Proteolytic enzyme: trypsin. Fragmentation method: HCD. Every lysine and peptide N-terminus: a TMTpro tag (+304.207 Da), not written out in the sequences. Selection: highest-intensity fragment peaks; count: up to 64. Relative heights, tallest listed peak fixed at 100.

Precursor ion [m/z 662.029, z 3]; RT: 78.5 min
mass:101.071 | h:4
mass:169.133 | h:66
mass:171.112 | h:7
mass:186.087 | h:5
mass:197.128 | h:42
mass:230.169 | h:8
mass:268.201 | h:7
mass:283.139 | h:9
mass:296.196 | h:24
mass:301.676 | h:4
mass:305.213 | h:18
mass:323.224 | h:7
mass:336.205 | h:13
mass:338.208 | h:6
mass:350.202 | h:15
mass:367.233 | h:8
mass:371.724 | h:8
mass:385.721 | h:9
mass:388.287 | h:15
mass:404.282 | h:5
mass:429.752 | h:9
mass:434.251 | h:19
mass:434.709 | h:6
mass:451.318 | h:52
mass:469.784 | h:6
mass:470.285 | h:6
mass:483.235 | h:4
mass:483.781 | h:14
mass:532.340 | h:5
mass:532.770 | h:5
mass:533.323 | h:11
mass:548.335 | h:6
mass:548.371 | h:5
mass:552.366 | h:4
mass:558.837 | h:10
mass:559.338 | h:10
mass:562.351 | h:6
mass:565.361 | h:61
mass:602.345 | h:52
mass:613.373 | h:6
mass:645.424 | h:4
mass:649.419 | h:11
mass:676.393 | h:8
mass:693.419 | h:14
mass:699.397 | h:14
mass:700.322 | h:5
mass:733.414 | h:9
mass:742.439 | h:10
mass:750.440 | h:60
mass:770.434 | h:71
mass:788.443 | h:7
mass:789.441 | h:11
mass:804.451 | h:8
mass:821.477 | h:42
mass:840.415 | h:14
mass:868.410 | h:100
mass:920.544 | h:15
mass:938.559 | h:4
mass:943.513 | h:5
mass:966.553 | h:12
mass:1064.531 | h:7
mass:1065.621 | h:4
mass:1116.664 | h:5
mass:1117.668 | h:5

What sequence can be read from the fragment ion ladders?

A neutral mass of 1983.065 Da follows from the precursor at m/z 662.029 with charge 3+.

y ladder (C-terminus first), start = water + proton (19.018):
y1 451.318: +432.300 = K(+304.21)
y2 565.361: +114.043 = N
y3 693.419: +128.058 = Q
y4 750.440: +57.021 = G
y5 821.477: +71.037 = A
y6 920.544: +99.067 = V
y8 1116.664: +196.120 = a gap that fits P + V (order open)
How far from the last y ion to MH+? 867.41 = residues left unassigned

b series, read from the N-terminus, beginning at a proton (1.007):
b1 434.251: +433.244 = E with the terminal +304.21
b2 533.323: +99.072 = V
b3 700.322: +166.999 = S(+79.97)
b5 868.410: +168.088 = a gap that fits A + P (order open)
b7 1064.531: +196.121 = a gap that fits P + V (order open)

These singly charged ions give only part of the sequence: EVS[Phospho]{168.088}{196.121}VAGQNK.

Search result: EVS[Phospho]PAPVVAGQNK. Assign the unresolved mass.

168.088 = PA (calculated 168.090)
196.121 = PV (calculated 196.121)
Whole peptide: calculated 1983.069 Da, measured 1983.065.

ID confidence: 0.99
Peak assignments:
y1 451.318
y2 565.361
y3 693.419
y4 750.440
y5 821.477
y6 920.544
y8 1116.664
y8++ 558.837
b1 434.251
b2 533.323
b3 700.322
b5 868.410
b7 1064.531
y2-NH3 548.335
y3-NH3 676.393
y4-NH3 733.414
y5-NH3 804.451
b3-H3PO4 602.345
b4-H3PO4 699.397
b5-H3PO4 770.434
b7-H3PO4 966.553
b8-H3PO4 1065.621
a5 840.415
internal PV-CO 169.133
internal VA 171.112
internal GQ 186.087
internal PV 197.128
internal PVV 296.196
internal APVV 367.233
imm. Q 101.071
intact tag 305.213
y8++ M+1 559.338
y8 M+1 1117.668